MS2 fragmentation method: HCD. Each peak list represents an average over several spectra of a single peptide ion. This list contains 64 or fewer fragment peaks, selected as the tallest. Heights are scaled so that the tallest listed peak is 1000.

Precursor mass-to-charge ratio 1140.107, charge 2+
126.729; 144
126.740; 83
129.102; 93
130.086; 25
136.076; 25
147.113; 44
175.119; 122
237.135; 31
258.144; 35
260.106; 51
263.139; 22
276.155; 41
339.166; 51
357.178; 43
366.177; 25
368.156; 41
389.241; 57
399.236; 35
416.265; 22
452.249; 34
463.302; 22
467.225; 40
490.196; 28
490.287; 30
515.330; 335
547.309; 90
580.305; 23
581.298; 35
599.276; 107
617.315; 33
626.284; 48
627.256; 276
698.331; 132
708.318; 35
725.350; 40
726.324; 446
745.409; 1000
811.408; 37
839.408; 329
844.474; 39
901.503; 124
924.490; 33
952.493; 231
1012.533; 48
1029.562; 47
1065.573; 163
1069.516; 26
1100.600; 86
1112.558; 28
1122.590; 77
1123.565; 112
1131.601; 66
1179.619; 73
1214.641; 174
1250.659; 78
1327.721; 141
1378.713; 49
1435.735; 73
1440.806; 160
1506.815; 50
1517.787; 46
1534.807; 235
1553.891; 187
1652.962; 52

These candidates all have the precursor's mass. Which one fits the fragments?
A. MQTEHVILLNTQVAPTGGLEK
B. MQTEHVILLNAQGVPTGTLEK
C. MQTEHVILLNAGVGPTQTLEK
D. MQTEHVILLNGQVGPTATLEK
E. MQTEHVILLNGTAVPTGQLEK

The answer is B.

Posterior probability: 99%
What each peak is: 129.102 -> y1-18, 130.086 -> y1-17, 147.113 -> y1, 237.135 -> internal HV, 258.144 -> y2-18, 260.106 -> b2, 276.155 -> y2, 357.178 -> internal PTGT, 366.177 -> internal EHV, 368.156 -> internal TEH, 389.241 -> y3, 463.302 -> internal HVIL, 467.225 -> internal TEHV, 490.196 -> b4, 490.287 -> y4, 547.309 -> y5, 617.315 -> b11-17^2, 627.256 -> b5, 698.331 -> a6, 708.318 -> b6-18, 726.324 -> b6, 745.409 -> y7, 811.408 -> a7, 839.408 -> b7, 844.474 -> y8, 901.503 -> y9, 924.490 -> a8, 952.493 -> b8, 1012.533 -> y10-17, 1029.562 -> y10, 1065.573 -> b9, 1100.600 -> y11, 1131.601 -> p-17^2, 1179.619 -> b10, 1214.641 -> y12, 1250.659 -> b11, 1327.721 -> y13, 1378.713 -> b12, 1435.735 -> b13, 1440.806 -> y14, 1506.815 -> a14, 1517.787 -> b14-17, 1534.807 -> b14, 1553.891 -> y15, 1652.962 -> y16